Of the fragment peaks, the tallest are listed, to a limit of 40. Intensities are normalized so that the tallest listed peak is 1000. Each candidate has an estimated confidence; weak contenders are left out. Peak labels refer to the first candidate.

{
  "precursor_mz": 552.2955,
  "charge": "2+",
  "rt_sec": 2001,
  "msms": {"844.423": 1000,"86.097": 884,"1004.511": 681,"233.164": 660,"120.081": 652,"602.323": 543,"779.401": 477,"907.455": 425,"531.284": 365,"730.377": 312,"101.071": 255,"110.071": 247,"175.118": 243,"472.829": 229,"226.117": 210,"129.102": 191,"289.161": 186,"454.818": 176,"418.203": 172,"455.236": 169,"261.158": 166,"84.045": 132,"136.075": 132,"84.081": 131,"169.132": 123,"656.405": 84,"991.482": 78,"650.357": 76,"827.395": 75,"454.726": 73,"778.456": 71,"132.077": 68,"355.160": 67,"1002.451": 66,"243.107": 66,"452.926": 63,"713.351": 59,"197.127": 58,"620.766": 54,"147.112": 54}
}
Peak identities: 175.118 -> y1, 650.357 -> y5, 779.401 -> y6, 907.455 -> y7, 1004.511 -> y8, 197.127 -> b2, 169.132 -> a2, 355.160 -> int. PQE, 84.045 -> E-H2O immonium, 86.097 -> L/I immonium, 101.071 -> Q immonium, 120.081 -> F immonium
Peptide call: VPQESQFIR
Chance of being right: 0.99
Modified residues: none
Monoisotopic mass: 1102.5771 Da
Precursor mass error: -0.6 ppm
Intensity explained: 42%
Backbone bonds with an ion: 5 of 8
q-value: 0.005
Residues whose order the peaks leave open: S5-I8

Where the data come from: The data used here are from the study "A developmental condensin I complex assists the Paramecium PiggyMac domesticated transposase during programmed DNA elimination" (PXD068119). organism=Paramecium tetraurelia. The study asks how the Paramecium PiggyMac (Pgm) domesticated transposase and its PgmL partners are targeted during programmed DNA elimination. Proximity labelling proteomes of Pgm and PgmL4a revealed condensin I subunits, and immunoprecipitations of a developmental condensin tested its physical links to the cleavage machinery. Enzyme used for proteolysis: trypsin. These spectra were measured on timsTOF Pro 2.